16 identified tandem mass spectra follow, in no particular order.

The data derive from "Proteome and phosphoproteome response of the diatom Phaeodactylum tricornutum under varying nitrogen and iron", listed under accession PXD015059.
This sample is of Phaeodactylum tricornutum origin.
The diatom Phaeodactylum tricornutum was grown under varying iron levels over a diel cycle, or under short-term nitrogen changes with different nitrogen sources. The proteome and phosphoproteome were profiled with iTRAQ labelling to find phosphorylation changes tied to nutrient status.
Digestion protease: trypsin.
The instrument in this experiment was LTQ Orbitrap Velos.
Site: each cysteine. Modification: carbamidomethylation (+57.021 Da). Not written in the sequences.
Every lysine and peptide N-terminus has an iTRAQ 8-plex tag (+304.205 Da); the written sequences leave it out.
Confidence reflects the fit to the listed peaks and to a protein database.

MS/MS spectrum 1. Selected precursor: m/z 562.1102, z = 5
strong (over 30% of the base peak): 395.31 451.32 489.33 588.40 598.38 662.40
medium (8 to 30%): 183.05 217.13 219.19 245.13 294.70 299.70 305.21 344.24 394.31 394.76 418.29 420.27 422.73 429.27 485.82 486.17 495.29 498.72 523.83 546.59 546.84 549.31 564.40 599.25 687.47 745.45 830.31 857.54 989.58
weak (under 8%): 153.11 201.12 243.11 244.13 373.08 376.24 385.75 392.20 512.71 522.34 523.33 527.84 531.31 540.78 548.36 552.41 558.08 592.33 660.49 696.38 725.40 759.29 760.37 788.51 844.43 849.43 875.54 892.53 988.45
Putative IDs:
1) LAVVTSIGAGDSENQAPFFFK - 99%
Interpreted peaks: y1 451.32, b3 588.40, y2 598.38, b2 489.33, y5 989.58, y5(2+) 495.29, y3 745.45, b1 418.29, b4 687.47, y2(2+) 299.70, internal PF-CO 217.13, internal PF 245.13, b6-H2O 857.54, b6 875.54, b5 788.51, y4 892.53, internal VT 201.12, internal NQ 243.11

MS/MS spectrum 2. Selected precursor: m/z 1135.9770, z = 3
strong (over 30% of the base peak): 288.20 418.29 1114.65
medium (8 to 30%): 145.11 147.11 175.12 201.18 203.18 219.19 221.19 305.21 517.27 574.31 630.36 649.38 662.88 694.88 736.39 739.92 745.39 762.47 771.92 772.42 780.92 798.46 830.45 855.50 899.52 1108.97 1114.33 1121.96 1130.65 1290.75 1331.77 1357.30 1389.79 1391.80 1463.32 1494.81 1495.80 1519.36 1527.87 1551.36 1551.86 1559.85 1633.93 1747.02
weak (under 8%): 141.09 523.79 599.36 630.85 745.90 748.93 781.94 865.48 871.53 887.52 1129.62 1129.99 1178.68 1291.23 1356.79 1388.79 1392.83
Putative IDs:
1) ISGSLHM(ox)TIQTAVLIETLKDLGGDIR - 99%
Interpreted peaks: y2 288.20, prec-CH4SO(3+) 1114.65, b1 418.29, b13(2+) 830.45, b24-NH3(2+) M+1 1551.86, y6 630.36, y7 745.39, b12(2+) 780.92, b8(2+) 574.31, y9 1290.75, b10(2+) 694.88, y10 1391.80, b24(2+) 1559.85, b12-NH3(2+) 772.42, y13 1747.02, b11-H2O(2+) 736.39, y1 175.12, b4 649.38, y5 517.27, b12-H2O(2+) 771.92, y12 1633.93, b24-NH3(2+) 1551.36, intact tag 305.21, y25(2+) 1494.81, b6 899.52, b5 762.47, a6 871.53, b20(2+) 1388.79, prec-H2O(3+) 1129.99, b9(2+) 630.85, b7(2+) 523.79

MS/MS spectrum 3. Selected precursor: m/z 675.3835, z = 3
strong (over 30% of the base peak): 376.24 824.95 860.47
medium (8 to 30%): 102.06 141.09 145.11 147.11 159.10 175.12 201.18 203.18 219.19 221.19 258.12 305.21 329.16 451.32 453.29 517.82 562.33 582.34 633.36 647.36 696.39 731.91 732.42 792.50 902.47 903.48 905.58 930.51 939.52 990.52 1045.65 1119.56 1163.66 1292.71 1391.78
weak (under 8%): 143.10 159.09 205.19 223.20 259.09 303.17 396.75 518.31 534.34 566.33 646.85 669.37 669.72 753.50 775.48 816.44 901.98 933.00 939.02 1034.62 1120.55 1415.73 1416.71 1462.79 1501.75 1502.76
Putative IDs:
1) AWAVEEEIGKAGR - 99%
Interpreted peaks: b1 376.24, y12(2+) 824.95, b3 633.36, y11(2+) 731.91, b4 732.42, y5 792.50, b2 562.33, y6(2+) 453.29, y9 1292.71, y8(2+) 582.34, y10(2+) 696.39, y1 175.12, b7 1119.56, intact tag 305.21, y7(2+) 517.82, y8 1163.66, y6 905.58, y10 1391.78, immonium E 102.06, internal WA 258.12, b6 990.52, y7 1034.62, prec-H2O(3+) 669.37, y9(2+) 646.85, y3 303.17, prec-NH3(3+) 669.72, immonium W 159.09, y5(2+) 396.75, y5-NH3 775.48, a2 534.34, y12-NH3(2+) 816.44, internal EE 259.09

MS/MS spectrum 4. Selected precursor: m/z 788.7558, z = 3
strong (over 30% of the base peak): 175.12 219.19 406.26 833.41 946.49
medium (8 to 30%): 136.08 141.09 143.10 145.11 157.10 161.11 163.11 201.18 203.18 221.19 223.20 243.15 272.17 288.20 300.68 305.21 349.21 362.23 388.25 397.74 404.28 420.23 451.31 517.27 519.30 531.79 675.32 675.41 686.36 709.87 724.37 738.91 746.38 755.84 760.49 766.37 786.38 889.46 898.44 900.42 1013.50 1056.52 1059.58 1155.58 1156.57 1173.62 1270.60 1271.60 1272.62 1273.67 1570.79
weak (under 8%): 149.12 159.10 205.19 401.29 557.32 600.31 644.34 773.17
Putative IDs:
1) TPPPPPNGENLISASAAAAER - 90%
Interpreted peaks: y9 833.41, y10 946.49, b1 406.26, y1 175.12, y8 746.38, y12 1173.62, y11 1059.58, y16 1570.79, y5 517.27

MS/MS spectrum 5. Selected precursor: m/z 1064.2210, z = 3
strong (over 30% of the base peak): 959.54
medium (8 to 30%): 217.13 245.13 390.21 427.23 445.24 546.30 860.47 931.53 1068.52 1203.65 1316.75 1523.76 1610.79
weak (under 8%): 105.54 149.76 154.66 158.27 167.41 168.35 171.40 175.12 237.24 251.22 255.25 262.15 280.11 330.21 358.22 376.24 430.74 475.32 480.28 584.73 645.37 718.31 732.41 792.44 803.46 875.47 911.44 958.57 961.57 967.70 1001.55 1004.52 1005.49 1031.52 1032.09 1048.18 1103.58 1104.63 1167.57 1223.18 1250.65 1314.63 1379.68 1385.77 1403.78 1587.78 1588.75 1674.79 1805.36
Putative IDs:
1) AVAGEAGVPFISISGSEFVEM(ox)FVGVGASR - 99%
Interpreted peaks: b8 959.54, y6 546.30, y4 390.21, b7 860.47, y2-NH3 245.13, b10 1203.65, y10 1068.52, internal PFIS 445.24, b11 1316.75, y10-CH4SO 1004.52, y11-CH4SO 1103.58, y11 1167.57, b6 803.46, b5 732.41, y15 1587.78, y12-CH4SO 1250.65, y2 262.15, y12 1314.63, y8 792.44, b2 475.32, y7 645.37, b12 1403.78, y16 1674.79, b1 376.24, b12-H2O 1385.77, y9-CH4SO 875.47, y1 175.12

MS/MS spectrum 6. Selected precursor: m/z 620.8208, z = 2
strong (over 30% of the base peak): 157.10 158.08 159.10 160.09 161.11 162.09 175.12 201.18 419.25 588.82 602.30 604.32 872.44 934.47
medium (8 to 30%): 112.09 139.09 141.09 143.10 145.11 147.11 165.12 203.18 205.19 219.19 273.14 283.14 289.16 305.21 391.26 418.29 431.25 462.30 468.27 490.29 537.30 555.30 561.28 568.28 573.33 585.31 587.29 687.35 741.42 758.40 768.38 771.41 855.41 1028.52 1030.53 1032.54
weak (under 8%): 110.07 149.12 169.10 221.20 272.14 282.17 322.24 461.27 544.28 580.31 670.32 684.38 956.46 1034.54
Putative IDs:
1) NAM(ox)PAFGGR - 99%
Interpreted peaks: y6 604.32, y1 175.12, b1 419.25, prec-CH4SO(2+) 588.82, b6-H2O 934.47, y8-CH4SO 758.40, b2 490.29, y7-CH4SO 687.35, b3-CH4SO 573.33, y6-NH3 587.29, immonium R-NH3 112.09, a1 391.26, y3 289.16, b5-CH4SO 741.42, a2 462.30, y3-NH3 272.14

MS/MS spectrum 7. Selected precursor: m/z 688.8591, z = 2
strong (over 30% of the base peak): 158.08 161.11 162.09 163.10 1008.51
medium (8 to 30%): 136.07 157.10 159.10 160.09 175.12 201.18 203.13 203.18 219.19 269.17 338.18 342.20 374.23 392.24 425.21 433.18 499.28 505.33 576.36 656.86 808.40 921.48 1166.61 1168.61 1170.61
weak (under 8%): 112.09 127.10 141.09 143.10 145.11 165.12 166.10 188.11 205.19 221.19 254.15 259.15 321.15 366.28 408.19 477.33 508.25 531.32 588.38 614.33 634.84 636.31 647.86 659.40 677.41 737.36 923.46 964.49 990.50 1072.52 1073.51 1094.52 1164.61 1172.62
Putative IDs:
1) SLATQM(ox)SYR - 90%
Interpreted peaks: prec-CH4SO(2+) 656.86, y1 175.12, b1 392.24, y7-CH4SO 808.40, y8-CH4SO 921.48, b3 576.36, y2 338.18, y3 425.21, immonium Y 136.07, b2 505.33, y6-CH4SO 737.36, y2-NH3 321.15, y4-CH4SO 508.25, b4 677.41, y5-CH4SO 636.31, y3-NH3 408.19, a2 477.33, b4-H2O 659.40, immonium R-NH3 112.09

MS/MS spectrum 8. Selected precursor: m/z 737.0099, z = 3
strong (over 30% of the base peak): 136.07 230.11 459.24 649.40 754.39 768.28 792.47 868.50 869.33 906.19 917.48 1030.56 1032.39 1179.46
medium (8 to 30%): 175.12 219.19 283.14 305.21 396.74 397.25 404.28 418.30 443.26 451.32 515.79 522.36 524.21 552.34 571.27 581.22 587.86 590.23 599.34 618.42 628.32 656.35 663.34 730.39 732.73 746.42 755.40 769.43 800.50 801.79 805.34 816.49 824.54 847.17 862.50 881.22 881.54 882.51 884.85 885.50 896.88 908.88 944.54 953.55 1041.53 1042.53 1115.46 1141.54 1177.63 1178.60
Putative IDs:
1) FFFNGIFYTDESM(ox)DR - 99%
Interpreted peaks: b5 917.48, b6 1030.56, y9 1179.46, y7 869.33, immonium Y 136.07, y8 1032.39, y6 768.28, b7 1177.63, b3 746.42, intact tag 305.21, y9(2+) 590.23, y9-CH4SO 1115.46, y1 175.12, y4 524.21

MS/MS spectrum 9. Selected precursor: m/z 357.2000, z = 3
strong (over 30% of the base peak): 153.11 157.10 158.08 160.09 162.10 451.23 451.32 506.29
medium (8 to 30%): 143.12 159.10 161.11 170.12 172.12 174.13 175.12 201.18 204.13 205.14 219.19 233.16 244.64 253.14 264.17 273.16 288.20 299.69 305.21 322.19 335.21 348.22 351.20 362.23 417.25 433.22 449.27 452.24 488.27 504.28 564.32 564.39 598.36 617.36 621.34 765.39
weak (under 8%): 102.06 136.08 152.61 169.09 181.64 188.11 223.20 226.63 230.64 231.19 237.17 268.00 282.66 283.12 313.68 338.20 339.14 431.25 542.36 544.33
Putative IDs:
1) GSGIEFR - 99%
Interpreted peaks: y3 451.23, b3 506.29, b3-H2O 488.27, y2 322.19, intact tag 305.21, b1 362.23, y1 175.12, y5 621.34, y4 564.32, prec-H2O(3+) 351.20, y3-H2O 433.22, b2 449.27, b2-H2O 431.25, y4(2+) 282.66, immonium E 102.06

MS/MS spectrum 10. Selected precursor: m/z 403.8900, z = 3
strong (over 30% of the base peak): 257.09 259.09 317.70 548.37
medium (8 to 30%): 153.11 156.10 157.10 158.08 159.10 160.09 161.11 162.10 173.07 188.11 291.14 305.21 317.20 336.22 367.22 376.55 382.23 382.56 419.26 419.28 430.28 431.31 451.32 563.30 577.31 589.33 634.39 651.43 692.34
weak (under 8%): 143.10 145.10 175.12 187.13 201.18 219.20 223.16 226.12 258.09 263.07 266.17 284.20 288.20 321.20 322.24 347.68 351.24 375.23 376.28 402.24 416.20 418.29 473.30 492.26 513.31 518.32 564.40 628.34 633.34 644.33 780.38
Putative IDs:
1) NVDM(ox)LAAR - 90%
Interpreted peaks: b1 419.26, prec-CH4SO(3+) 382.56, intact tag 305.21, y3 317.20, y4 430.28, y6 692.34, y5 577.31, b3 633.34, y1 175.12, b2 518.32, y6-CH4SO 628.34, b4 780.38, y5-CH4SO 513.31

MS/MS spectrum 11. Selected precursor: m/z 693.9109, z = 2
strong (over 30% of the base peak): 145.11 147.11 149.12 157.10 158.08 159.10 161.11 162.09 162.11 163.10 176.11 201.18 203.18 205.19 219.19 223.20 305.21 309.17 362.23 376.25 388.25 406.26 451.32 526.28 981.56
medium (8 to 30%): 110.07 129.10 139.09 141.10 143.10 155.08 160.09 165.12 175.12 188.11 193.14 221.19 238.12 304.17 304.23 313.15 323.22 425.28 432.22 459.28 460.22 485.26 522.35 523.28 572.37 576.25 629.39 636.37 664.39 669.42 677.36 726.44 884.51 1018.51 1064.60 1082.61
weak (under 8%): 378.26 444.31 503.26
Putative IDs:
1) TPGTGFAK - 90%
Interpreted peaks: b1 406.26, y1 451.32, y7 981.56, intact tag 305.21, y2 522.35, y4 726.44, y6 884.51, y3 669.42, a1 378.26

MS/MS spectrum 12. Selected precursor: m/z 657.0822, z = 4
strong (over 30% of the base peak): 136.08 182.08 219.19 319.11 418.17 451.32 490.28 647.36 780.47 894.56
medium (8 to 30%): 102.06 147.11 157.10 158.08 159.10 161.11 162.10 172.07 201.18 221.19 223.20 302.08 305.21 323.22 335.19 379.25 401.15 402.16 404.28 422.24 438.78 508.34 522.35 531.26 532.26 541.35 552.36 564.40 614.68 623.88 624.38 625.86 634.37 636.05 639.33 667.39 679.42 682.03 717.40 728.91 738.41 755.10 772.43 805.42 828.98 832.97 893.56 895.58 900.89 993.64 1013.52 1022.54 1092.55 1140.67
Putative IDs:
1) VSGTKLDM(ox)SINADSVEGDY - 90%
Interpreted peaks: y1 182.08, immonium Y 136.08, intact tag 305.21, b10(2+) 828.98, b14-H2O(2+) 1013.52, b8(2+) 728.91, b14(2+) 1022.54, b9(2+) 772.43, immonium E 102.06, b5(2+) 541.35, b1 404.28

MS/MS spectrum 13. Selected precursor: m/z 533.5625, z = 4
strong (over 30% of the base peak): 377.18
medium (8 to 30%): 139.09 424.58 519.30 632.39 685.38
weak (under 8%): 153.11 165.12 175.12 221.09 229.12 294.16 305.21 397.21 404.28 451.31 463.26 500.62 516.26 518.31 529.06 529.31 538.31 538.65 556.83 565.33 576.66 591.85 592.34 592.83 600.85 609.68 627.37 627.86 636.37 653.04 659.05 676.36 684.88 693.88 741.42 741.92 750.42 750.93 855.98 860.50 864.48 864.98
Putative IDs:
1) VDILDAALLRPGRFDR - 99%
Interpreted peaks: b2 519.30, y11(3+) 424.58, b3 632.39, y12-NH3(2+) 685.38, y12-H2O(2+) 684.88, y12(2+) 693.88, y1 175.12, y13(3+) 500.62, y13-NH3(2+) 741.92, y13(2+) M+1 750.93, b5 860.50, b1 404.28, y11-H2O(2+) 627.37, y11-NH3(2+) 627.86, y13(2+) 750.42, y13-H2O(2+) 741.42, y11(2+) 636.37, prec-NH3(4+) 529.31, y10(2+) 600.85, intact tag 305.21, y10-NH3(2+) 592.34, y15(3+) 576.66, y9-NH3(2+) 556.83, b15(3+) 653.04, y15(2+) M+1 864.98, prec-H2O(4+) 529.06, y14(3+) 538.31, y15-NH3(2+) 855.98, internal DI 229.12, y15(2+) 864.48, y10-H2O(2+) 591.85, y9(2+) 565.33

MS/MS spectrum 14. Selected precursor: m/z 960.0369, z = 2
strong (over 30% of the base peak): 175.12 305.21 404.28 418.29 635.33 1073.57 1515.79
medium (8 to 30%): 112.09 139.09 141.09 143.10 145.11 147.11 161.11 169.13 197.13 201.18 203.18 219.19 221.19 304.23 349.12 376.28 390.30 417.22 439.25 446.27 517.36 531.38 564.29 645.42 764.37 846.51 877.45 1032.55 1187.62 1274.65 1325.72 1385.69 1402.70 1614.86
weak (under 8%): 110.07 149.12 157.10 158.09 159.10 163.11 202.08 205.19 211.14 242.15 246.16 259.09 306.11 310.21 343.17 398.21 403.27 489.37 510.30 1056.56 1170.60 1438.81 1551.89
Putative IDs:
1) VLQSNPVLEAFGNAR - 99%
Interpreted peaks: b1 404.28, y10 1073.57, y1 175.12, intact tag 305.21, y14 1515.79, y6 635.33, y12 1274.65, b2 517.36, a1 376.28, y13 1402.70, b5 846.51, y8 877.45, internal PV-CO 169.13, b3 645.42, y4 417.22, y11 1187.62, internal PVLE 439.25, internal PV 197.13, y7 764.37, y13-NH3 1385.69, immonium R-NH3 112.09, y5 564.29, y2 246.16, internal SN 202.08, internal PVLEA 510.30, y3-NH3 343.17, internal LQ 242.15, internal PVL 310.21, a2 489.37, y1-NH3 158.09, y10-NH3 1056.56, y11-NH3 1170.60

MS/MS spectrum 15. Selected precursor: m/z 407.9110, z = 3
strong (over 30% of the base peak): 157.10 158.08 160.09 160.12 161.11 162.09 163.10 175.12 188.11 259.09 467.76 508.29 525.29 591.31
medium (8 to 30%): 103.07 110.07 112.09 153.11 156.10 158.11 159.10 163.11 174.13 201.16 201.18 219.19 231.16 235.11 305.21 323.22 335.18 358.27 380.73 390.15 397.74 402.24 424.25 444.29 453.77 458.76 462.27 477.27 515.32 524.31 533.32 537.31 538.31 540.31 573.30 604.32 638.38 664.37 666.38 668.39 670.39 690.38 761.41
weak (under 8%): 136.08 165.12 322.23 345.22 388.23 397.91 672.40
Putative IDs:
1) RAVESSLR - 99%
Interpreted peaks: y1 175.12, b6(2+) 467.76, y5 591.31, y4 462.27, b2-NH3 515.32, b1(2+) 231.16, b5(2+) 424.25, y7 761.41, b6-H2O(2+) 458.76, intact tag 305.21, y5-H2O 573.30, y6 690.38, b4(2+) 380.73, b7(2+) 524.31, prec-NH3(3+) 402.24, immonium R-NH3 112.09

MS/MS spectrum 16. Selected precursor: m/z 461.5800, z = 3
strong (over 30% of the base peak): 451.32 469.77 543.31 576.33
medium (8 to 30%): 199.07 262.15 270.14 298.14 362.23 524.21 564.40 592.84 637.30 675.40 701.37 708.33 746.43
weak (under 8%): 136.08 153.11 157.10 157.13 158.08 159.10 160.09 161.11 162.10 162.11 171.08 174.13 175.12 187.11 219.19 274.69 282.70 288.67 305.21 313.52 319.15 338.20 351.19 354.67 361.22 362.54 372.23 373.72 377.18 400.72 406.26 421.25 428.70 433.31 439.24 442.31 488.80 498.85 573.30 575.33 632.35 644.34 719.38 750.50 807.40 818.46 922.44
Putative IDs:
1) GVDVALM(ox)DSR - 99%
Interpreted peaks: b3 576.33, y6 708.33, y4 524.21, y5 637.30, b4 675.40, b5 746.43, y2 262.15, b1 362.23, y5(2+) 319.15, y6-CH4SO 644.34, intact tag 305.21, y3 377.18, y5-CH4SO 573.30, a2 433.31, y1 175.12, y6(2+) 354.67, y8 922.44, y7 807.40